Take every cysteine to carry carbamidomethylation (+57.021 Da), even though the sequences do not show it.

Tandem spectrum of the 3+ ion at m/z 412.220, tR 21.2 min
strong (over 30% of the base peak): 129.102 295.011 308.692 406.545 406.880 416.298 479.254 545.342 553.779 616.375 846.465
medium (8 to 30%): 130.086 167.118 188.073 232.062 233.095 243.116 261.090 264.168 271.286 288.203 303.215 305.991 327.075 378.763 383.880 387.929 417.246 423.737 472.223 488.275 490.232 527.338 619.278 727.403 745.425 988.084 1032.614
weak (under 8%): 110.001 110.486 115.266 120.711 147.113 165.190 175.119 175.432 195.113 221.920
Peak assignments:
147.113,y1
303.215,y2
416.298,y3
545.342,y4
616.375,y5
308.692,y5++
745.425,y6
846.465,y7
423.737,y7++
553.779,y9++
490.232,b4
619.278,b5
129.102,y1-H2O
130.086,y1-NH3
527.338,y4-H2O
264.168,y4-H2O++
727.403,y6-H2O
479.254,y8-H2O++
243.116,b2-NH3
472.223,b4-H2O
406.545,p-NH3+++
233.095,int ME-CO
261.090,int ME
Peptide matches:
1) KMETEAELRK, very strong, 99%
PTMs: none | Formula: C51H91N15O18S | Backbone bonds with an ion: 8 of 9 | Protein: Cilia- and flagella-associated protein 45 (CFAP45, Q9UL16) | Precursor neutral mass: 1233.638 Da | Order not shown by the fragments: M2-E3

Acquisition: Sample organism: Homo sapiens. enzyme=trypsin. Peptides were fragmented with HCD.